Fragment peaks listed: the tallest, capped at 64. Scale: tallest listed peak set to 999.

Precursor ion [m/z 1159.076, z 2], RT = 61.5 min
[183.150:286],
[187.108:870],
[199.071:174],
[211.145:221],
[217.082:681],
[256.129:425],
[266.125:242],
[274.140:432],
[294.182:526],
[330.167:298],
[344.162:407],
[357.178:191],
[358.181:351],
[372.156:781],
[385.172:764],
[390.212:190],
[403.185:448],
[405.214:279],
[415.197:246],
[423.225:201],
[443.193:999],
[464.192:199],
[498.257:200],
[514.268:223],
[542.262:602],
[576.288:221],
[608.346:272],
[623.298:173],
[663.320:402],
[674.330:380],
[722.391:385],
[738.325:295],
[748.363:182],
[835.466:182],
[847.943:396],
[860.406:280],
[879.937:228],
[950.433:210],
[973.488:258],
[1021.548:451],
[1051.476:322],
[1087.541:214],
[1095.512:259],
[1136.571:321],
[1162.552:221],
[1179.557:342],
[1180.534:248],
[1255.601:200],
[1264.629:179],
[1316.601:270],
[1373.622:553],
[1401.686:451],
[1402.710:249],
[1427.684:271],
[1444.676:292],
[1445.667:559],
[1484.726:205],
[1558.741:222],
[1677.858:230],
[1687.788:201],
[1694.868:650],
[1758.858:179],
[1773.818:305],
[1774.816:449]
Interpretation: unassigned
Precursor neutral mass: 2316.137 Da

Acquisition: The proteins had been digested by trypsin. For these measurements the instrument was Q Exactive and fragmentation was done by HCD.